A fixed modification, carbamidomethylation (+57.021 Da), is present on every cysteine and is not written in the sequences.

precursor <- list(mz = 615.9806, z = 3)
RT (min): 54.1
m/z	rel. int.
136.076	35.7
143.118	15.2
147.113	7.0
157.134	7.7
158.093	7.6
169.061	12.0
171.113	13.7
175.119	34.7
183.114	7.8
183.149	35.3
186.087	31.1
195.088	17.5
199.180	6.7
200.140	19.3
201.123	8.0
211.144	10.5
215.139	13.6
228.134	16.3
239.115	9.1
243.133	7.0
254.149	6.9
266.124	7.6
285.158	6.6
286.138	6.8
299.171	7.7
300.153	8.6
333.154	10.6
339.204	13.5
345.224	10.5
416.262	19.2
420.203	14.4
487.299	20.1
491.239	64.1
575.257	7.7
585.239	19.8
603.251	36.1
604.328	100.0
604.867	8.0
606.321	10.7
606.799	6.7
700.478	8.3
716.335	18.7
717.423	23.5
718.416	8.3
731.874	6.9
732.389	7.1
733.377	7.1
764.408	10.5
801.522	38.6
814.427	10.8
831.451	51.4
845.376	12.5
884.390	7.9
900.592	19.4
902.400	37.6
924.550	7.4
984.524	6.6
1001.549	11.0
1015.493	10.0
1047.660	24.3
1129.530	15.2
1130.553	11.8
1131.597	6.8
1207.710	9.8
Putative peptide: GHASSYIEGLNILANMR
Match probability: 0.99
Modifications: none
Calculated mass: 1844.9203 Da
Protein: alanine transaminase (FRAAL0078, Q0RUH9)
Residues: 258-274
Organism: Frankia alni
Precursor neutral mass: 1844.920 Da
Residues whose order the peaks leave open: G1-H2, S4-Y6, N15-M16
Annotated peaks:
mz,ion
136.076,imm(Y)
143.118,internal-GL-CO
158.093,y1-NH3
171.113,internal-GL
175.119,y1
195.088,b2
200.140,internal-LN-CO
215.139,internal-IE-CO
228.134,internal-LN
243.133,internal-IE
266.124,b3
285.158,internal-GLN
299.171,internal-LAN
300.153,internal-IEG
420.203,y3
491.239,y4
575.257,a6
585.239,b6-H2O
603.251,b6
604.328,y5
716.335,b7
814.427,y7-NH3
831.451,y7
845.376,b8
884.390,b9-H2O
902.400,b9
984.524,y9-NH3
1001.549,y9
1015.493,b10
1129.530,b11
Likely interfering peptide: GQFVTTVLLVR [z=2] - b2 186.087, b3 333.154, y7 801.522, y8 900.592, y9 1047.660

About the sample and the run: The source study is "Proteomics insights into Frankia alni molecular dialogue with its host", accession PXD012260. Biological source: Frankia alni ACN14a. Experimental condition: strain: ACN14a. Digestion enzyme: trypsin. Instrument of acquisition: Q Exactive.